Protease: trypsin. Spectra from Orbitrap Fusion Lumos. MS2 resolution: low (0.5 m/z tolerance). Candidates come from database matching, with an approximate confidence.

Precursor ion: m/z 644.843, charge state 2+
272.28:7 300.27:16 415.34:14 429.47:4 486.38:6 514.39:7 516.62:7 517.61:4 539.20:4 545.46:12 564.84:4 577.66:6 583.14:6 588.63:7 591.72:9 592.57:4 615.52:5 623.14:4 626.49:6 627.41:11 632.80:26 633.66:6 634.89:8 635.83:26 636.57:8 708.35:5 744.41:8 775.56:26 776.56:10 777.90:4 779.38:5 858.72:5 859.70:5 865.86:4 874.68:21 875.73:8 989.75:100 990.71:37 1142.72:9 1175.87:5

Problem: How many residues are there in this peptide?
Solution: The peptide has 11 residues.

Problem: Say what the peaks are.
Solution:
545.46	y5
775.56	y7
874.68	y8
989.75	y9
588.63	y10(2+)
300.27	b2
415.34	b3
514.39	b4
744.41	b6
1142.72	b10
272.28	a2
486.38	a4
615.52	a5
635.83	precursor-H2O(2+)
776.56	y7 isotope
875.73	y8 isotope
990.71	y9 isotope

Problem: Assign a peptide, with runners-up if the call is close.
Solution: IWDVETGEVIK (prob. 0.99)

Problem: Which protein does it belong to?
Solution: Eukaryotic translation initiation factor 3 subunit I (TRIP1-1, D8SYB1), residues 170 to 180.